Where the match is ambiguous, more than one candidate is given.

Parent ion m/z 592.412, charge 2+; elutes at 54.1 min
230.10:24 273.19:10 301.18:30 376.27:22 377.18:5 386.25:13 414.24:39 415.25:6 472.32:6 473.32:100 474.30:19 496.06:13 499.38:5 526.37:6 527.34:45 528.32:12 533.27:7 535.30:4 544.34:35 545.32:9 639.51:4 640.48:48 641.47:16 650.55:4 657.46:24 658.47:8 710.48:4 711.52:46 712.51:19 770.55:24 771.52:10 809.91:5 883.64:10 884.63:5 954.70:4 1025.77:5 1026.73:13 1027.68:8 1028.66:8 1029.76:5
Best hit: [+229.1629]-AILLAPK[+229.1629] - 99%
Modified residues: a TMT 6/10/11-plex tag on the N-terminus and a TMT 6/10/11-plex tag on K7
Chemical formula: C51[13C]8H104N10[15N]2O12
Monoisotopic mass: 1182.8106 Da
Cleavages seen: 6 of 6
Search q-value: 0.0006
Precursor neutral mass: 1182.809 Da
Order not shown by the fragments: none
Marked peaks: 473.32: y2, 640.48: b4, 711.52: b5, 527.34: b3, 414.24: b2, 544.34: y3, 301.18: b1, 657.46: y4, 770.55: y5, 376.27: y1, 712.51: b5 iso1, 474.30: y2 iso1, 641.47: b4 iso1, 386.25: a2, 528.32: b3 iso1, 771.52: y5 iso1, 273.19: a1, 883.64: y6, 545.32: y3 iso1, 658.47: y4 iso1, 526.37: y3-H2O, 415.25: b2 iso1, 884.63: y6 iso1, 499.38: a3, 377.18: y1 iso1, 639.51: y4-H2O

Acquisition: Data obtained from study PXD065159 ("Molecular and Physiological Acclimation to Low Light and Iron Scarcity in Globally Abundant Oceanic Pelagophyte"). The sample originates from Pelagomonas calceolata. Sample conditions: strain: CCMP1756; material: cells; medium: Aquil synthetic seawater; mixed conditions: iron replete, deplete and resupply at high and low light, day and night, plus pooled reference; fraction: 4. Digestion protease: trypsin. Setup: LTQ Orbitrap Velos, CID. Fragment masses are of low resolution, good to about 0.5 m/z.